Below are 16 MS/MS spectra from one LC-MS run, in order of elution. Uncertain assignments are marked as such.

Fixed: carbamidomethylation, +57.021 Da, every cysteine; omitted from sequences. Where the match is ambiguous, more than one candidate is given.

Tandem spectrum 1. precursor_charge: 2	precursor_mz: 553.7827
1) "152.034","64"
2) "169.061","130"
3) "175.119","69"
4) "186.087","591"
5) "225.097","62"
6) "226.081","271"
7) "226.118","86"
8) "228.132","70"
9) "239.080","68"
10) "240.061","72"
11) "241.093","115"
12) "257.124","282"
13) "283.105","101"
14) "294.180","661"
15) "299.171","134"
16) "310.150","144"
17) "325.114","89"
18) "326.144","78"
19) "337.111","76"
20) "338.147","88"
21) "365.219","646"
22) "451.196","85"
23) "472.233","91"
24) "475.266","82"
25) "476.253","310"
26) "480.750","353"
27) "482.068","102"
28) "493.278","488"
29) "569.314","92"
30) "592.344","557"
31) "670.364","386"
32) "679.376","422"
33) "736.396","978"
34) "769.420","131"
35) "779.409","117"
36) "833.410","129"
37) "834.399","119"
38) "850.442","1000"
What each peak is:
ion	m/z
y2 +FK	294.180
y3 +A	365.219
y4 +Q	493.278
y5 +V	592.344
y6 +S	679.376
y7 +G	736.396
y8 +N	850.442
b3 +AGQ	257.124
y4-H2O	475.266
y4-NH3	476.253
y8-NH3	833.410
y9-H2O++	480.750
int GQ	186.087
int VQ	228.132
int VQA	299.171
Proposed peptides:
  AGQNGSVQAFK - 99%
Formula: C47H75N15O16; Monoisotopic mass: 1105.5516 Da; Intensity explained: 72%; Cleavages seen: 7 of 10

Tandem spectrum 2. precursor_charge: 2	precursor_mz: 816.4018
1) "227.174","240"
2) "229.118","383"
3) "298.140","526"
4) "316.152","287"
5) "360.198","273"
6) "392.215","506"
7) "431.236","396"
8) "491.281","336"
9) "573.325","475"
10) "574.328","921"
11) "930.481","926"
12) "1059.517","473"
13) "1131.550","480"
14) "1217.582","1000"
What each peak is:
ion	m/z
y3 +GQR	360.198
y4 +A	431.236
y9	930.481
y10 +E	1059.517
y12 +SA	1217.582
b2 +VE	229.118
b3 +S	316.152
b3-H2O	298.140
Proposed peptides:
  VESVSAESNQAVAGQR - 90%
Formula: C65H110N22O27; Monoisotopic mass: 1630.7911 Da; Intensity explained: 59%; Cleavages seen: 7 of 15

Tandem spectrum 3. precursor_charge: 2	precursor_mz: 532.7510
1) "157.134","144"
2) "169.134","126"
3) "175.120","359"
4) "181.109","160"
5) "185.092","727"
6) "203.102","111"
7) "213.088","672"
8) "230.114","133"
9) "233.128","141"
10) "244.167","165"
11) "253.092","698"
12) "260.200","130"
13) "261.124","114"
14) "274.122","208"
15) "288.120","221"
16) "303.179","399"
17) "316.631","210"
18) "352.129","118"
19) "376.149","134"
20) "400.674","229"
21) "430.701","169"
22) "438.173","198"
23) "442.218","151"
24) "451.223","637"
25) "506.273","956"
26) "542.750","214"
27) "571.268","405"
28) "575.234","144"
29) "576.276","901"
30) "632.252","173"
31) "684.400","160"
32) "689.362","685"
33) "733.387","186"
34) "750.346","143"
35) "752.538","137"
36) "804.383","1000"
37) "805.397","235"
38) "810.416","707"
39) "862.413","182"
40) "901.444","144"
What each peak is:
ion	m/z
y1 +R	175.120
y2 +Q	303.179
y5 +GSE	576.276
y6 +L	689.362
y7 +D	804.383
y8 +P	901.444
y8++	451.223
b2 +YP	261.124
b3 +D	376.149
y8-H2O++	442.218
a2	233.128
Proposed peptides:
  YPDLGSEQR - 90%
Formula: C45H69N13O17; Monoisotopic mass: 1063.4934 Da; Intensity explained: 37%; Cleavages seen: 6 of 8

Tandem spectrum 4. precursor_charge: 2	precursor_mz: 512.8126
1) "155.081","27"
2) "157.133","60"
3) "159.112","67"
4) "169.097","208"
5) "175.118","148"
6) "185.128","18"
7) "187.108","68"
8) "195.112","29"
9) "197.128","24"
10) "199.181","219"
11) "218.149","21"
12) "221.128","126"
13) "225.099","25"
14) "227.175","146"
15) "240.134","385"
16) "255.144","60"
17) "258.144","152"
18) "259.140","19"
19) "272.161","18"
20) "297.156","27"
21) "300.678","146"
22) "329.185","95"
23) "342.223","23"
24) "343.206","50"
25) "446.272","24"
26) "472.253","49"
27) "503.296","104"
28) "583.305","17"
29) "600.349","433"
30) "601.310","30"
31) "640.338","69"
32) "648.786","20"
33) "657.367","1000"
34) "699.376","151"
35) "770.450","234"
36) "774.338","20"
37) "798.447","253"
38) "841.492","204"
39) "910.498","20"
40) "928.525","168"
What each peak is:
ion	m/z
y1 +R	175.118
y3 +AP	343.206
y4 +E	472.253
y6 +VQ	699.376
y7 +V	798.447
b2 +LI	227.175
y2-NH3	255.144
a2	199.181
Proposed peptides:
  LIVVQEAPR - 98%
Formula: C46H81N13O13; Monoisotopic mass: 1023.6077 Da; Intensity explained: 22%; Cleavages seen: 5 of 8

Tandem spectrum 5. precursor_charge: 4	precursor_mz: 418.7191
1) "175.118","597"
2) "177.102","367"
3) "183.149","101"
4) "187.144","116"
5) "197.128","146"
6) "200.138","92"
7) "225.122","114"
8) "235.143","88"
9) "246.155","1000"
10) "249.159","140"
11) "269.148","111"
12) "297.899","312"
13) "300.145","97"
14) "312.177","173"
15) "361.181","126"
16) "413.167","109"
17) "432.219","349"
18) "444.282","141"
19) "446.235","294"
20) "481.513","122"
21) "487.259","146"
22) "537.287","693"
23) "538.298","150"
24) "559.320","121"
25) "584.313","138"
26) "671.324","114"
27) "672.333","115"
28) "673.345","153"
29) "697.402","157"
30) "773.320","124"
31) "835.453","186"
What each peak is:
ion	m/z
y1 +R	175.118
y2 +H	312.177
y4 +PQ	537.287
y4++	269.148
y7 +GLQ	835.453
Proposed peptides:
  NTLEELHGLQPQHR - 90%
Formula: C71H114N24O23; Monoisotopic mass: 1670.8489 Da; Intensity explained: 26%; Cleavages seen: 4 of 13

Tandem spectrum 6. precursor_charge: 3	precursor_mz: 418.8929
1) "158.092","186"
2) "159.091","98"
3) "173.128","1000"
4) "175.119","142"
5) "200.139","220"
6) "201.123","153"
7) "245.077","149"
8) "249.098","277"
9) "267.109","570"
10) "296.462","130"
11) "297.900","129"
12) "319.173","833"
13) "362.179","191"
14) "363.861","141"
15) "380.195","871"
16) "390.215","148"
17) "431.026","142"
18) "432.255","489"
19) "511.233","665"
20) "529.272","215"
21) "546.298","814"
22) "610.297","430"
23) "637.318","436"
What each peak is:
ion	m/z
y1 +R	175.119
y3 +SG	319.173
y4 +L	432.255
y5 +N	546.298
b2 +EH	267.109
b3 +I	380.195
b4 +M	511.233
b5 +V	610.297
y1-NH3	158.092
y5-NH3	529.272
b2-H2O	249.098
b3-H2O	362.179
int LS-CO	173.128
int LS	201.123
Proposed peptides:
  EHIMVVNLSGR - 99%
Formula: C53H91N17O16S; Monoisotopic mass: 1253.6550 Da; Intensity explained: 81%; Cleavages seen: 8 of 10

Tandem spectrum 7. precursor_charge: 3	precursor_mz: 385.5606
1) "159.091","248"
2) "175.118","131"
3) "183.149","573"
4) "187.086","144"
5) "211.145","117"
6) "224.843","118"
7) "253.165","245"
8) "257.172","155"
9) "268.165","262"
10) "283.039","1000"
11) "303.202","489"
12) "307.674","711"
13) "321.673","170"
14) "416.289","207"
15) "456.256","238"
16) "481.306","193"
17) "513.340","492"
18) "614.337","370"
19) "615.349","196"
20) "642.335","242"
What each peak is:
ion	m/z
y3 +GVK	303.202
y4 +I	416.289
y5 +P	513.340
y5++	257.172
b4	456.256
b5 +W	642.335
b5++	321.673
b2-NH3	253.165
a5	614.337
int PIG	268.165
imm W	159.091
Proposed peptides:
  IREGWPIGVK - 90%
Formula: C54H87N15O13; Monoisotopic mass: 1153.6608 Da; Intensity explained: 49%; Cleavages seen: 4 of 9

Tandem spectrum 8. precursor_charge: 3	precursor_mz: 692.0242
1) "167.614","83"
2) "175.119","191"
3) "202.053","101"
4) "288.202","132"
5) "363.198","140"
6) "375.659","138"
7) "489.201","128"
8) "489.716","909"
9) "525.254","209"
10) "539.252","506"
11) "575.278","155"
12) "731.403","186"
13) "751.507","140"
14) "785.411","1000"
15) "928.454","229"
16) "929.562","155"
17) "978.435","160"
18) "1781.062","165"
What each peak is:
ion	m/z
y1 +R	175.119
y3 +TS	363.198
y5 +PD	575.278
y7 +PI	785.411
b6++	375.659
b8 +ID	978.435
b8++	489.716
b9++ +V	539.252
Proposed peptides:
  ERPDHDIDVVIPIPDTSR - 90%
Formula: C89H144N26O31; Monoisotopic mass: 2073.0491 Da; Intensity explained: 68%; Cleavages seen: 7 of 17

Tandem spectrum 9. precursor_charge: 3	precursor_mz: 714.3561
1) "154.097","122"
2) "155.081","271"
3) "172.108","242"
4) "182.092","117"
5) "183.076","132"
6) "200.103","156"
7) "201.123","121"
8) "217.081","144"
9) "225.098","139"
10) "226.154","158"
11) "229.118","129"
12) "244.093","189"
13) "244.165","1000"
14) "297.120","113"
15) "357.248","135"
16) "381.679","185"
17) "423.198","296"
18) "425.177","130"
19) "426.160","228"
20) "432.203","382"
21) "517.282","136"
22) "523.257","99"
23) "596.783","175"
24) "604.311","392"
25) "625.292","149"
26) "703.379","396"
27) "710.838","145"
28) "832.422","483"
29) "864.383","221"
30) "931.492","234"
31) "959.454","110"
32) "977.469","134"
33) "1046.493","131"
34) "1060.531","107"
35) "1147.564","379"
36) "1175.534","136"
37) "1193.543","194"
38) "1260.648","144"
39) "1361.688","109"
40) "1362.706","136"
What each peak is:
ion	m/z
y2 +PK	244.165
y3 +L	357.248
y4 +C	517.282
y5 +S	604.311
y6 +V	703.379
y7 +E	832.422
y8 +V	931.492
y9 +E	1060.531
y10 +S	1147.564
y11 +I	1260.648
y12 +T	1361.688
b2 +QA	200.103
y2-H2O	226.154
b2-H2O	182.092
b2-NH3	183.076
b4-NH3	297.120
b5-H2O	425.177
b5-NH3	426.160
b7-H2O	625.292
b8-H2O++	381.679
b9-NH3	864.383
b9-H2O++	432.203
b10-NH3	977.469
b12-NH3	1193.543
b12-H2O++	596.783
b14-H2O++	710.838
a2	172.108
int IS	201.123
int SE	217.081
int SH	225.098
int EV	229.118
int GGE	244.093
Proposed peptides:
  QAGGEISHTISEVEVSCLPK - 99%
Formula: C90H149N25O33S; Monoisotopic mass: 2140.0470 Da; Intensity explained: 85%; Cleavages seen: 12 of 19

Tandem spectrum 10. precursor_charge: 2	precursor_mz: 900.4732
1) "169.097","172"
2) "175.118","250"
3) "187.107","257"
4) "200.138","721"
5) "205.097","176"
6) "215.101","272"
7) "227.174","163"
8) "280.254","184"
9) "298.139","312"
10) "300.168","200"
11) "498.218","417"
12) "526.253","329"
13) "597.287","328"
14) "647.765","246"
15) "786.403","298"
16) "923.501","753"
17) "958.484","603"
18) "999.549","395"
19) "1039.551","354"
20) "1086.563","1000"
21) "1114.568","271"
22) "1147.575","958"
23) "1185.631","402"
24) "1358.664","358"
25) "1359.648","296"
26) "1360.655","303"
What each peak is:
ion	m/z
y1 +R	175.118
y8	923.501
y9 +Y	1086.563
y10 +V	1185.631
b2 +DV	215.101
b5-H2O	498.218
b6-H2O	597.287
a2	187.107
Proposed peptides:
  DVEATVVYGVNHEVLR - 90%
Formula: C79H126N22O26; Monoisotopic mass: 1798.9214 Da; Intensity explained: 37%; Cleavages seen: 5 of 15

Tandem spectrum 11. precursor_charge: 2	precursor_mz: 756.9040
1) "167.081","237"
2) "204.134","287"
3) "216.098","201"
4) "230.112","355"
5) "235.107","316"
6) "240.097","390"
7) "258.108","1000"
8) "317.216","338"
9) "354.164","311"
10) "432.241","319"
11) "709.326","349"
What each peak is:
ion	m/z
y2 +GK	204.134
y3 +L	317.216
y4 +D	432.241
b2 +QE	258.108
b2-H2O	240.097
b3-NH3	354.164
b7-H2O	709.326
a2	230.112
Proposed peptides:
  QELAGNNLLQDLGK - 90%
Formula: C64H109N19O23; Monoisotopic mass: 1511.7944 Da; Intensity explained: 82%; Cleavages seen: 4 of 13

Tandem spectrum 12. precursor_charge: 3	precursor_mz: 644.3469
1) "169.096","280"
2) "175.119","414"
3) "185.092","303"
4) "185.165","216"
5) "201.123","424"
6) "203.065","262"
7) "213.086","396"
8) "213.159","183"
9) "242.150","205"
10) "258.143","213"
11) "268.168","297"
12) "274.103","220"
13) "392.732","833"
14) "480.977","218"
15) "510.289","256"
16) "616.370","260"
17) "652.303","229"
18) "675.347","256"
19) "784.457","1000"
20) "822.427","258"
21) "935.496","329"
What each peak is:
ion	m/z
y5	616.370
y7 +PA	784.457
y7++	392.732
b2 +SD	203.065
b3 +A	274.103
b6 +LQH	652.303
b9 +IGL	935.496
y2-NH3	258.143
int PA	169.096
int PD-CO	185.092
int VL-CO	185.165
int PD	213.086
int VL	213.159
int LQ	242.150
int GLP	268.168
int PAVLE	510.289
Proposed peptides:
  SDALQHIGLPDPAVLEQK - 90%
Formula: C85H139N23O28; Monoisotopic mass: 1930.0160 Da; Intensity explained: 78%; Cleavages seen: 6 of 17

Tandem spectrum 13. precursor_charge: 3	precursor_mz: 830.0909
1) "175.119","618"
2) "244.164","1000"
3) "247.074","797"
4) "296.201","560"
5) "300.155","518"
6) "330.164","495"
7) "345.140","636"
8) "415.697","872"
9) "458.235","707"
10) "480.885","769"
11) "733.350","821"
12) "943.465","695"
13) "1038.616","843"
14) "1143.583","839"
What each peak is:
ion	m/z
y1 +R	175.119
y4 +PGE	458.235
y7 +SST	733.350
y8++ +P	415.697
b3 +TEN	345.140
Proposed peptides:
  TENLGTLVSGPYIEALPSSTPGER - 90%
Formula: C108H174N28O39; Monoisotopic mass: 2487.2493 Da; Intensity explained: 36%; Cleavages seen: 5 of 23

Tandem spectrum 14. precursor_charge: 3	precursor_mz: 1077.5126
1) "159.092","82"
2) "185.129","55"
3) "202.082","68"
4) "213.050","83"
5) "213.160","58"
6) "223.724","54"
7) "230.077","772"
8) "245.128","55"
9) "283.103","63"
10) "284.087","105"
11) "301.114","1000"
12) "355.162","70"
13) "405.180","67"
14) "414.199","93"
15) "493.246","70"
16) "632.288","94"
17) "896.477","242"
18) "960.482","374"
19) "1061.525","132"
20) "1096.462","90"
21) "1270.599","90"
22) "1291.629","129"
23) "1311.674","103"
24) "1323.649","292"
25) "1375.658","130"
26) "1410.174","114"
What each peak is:
ion	m/z
y4	493.246
y8	960.482
y9 +T	1061.525
y12 +GWA	1375.658
b2 +ND	230.077
b3 +A	301.114
b4 +L	414.199
y3-NH3	405.180
y12-CH4SO	1311.674
b2-NH3	213.050
b3-H2O	283.103
b3-NH3	284.087
a2	202.082
int AL	185.129
int PF	245.128
int PEQ	355.162
imm W	159.092
Proposed peptides:
  NDALGDPFINESHVQAFGWATPEQLAQM(ox)K - 90%
Formula: C143H212N38O46S; Monoisotopic mass: 3229.5139 Da; Intensity explained: 74%; Cleavages seen: 7 of 28

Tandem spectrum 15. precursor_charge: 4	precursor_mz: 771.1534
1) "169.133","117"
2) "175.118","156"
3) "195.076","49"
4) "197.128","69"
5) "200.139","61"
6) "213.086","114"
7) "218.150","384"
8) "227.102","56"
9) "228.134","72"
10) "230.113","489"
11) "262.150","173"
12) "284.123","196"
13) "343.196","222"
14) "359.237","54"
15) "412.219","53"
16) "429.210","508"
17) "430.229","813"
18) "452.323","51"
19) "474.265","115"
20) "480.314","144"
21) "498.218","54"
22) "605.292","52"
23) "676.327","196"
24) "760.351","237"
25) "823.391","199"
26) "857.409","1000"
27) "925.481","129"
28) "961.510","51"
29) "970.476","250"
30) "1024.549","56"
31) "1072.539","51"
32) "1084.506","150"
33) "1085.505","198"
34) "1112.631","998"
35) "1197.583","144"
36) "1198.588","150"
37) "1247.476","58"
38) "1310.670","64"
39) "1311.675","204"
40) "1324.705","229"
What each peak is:
ion	m/z
y1 +R	175.118
y3 +AI	359.237
y4 +D	474.265
y7 +GND	760.351
y8 +P	857.409
y8++	429.210
b5	480.314
a5	452.323
int PEG	284.123
int PEGVD	498.218
Proposed peptides:
  LGIPVIGVVDTNSSPEGVDYVIPGNDDAIR - 60%

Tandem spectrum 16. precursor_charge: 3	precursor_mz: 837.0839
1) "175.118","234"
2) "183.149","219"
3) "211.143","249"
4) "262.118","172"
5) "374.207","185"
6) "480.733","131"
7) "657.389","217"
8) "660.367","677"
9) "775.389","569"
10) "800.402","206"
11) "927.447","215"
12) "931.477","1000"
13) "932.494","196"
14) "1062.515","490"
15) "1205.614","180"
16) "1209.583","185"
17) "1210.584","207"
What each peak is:
ion	m/z
y1 +R	175.118
y6	660.367
y7 +D	775.389
y9 +GV	931.477
y10 +M	1062.515
y11 +F	1209.583
b8	927.447
int IP-CO	183.149
int IP	211.143
int PLY	374.207
y11 isotope	1210.584
Proposed peptides:
  TEVNNQQIPLYFMGVDALTAER - 90%
Formula: C110H173N29O36S; Monoisotopic mass: 2508.2319 Da; Intensity explained: 79%; Cleavages seen: 7 of 21

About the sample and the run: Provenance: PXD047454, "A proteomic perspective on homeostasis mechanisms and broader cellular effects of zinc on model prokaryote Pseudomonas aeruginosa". This sample is of Pseudomonas aeruginosa PAO1 origin. Sample conditions: material: cells; medium: M9 minimal medium; time: 16 h (mid-log phase). Peptides were generated by digestion with trypsin. Spectra from Q Exactive.